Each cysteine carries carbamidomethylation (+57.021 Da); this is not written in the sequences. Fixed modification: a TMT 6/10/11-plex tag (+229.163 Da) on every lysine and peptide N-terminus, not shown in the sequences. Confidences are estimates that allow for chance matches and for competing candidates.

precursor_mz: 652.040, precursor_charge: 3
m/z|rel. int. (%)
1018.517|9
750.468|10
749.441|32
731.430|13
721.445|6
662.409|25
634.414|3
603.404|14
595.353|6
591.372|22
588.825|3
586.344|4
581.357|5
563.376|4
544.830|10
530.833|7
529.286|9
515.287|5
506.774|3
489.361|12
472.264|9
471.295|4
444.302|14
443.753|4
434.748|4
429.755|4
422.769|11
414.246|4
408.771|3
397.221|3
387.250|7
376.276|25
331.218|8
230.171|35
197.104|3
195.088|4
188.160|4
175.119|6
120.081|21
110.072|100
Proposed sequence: TIFASHGNFFNIK - 99%
Mods: only the fixed ones | Molecular formula: C87[13C]8H142N20[15N]2O22 | Monoisotopic mass: 1953.0878 Da | Share of listed intensity explained: 79% | Bond coverage: 12 of 12 | Protein's organism: Mus musculus | Precursor neutral mass: 1953.098 Da
Peak annotations:
110.07: H immonium
230.17: whole tag
749.44: b5
376.28: y1
662.41: b4
591.37: b3
120.08: F immonium
603.40: y3
444.30: b2
731.43: b5-H2O
489.36: y2
750.47: y4
472.26: b7 2+
529.29: b8 2+
331.22: b1
721.45: a5
195.09: int(HG)
434.75: b6-H2O 2+
443.75: b6 2+
563.38: a3
634.41: a4

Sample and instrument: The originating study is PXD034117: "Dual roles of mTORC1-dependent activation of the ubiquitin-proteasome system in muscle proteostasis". Species of origin: Mus musculus. Conditions of this sample: material: skeletal muscle. The protease used was trypsin. Instrument of acquisition: Q Exactive HF.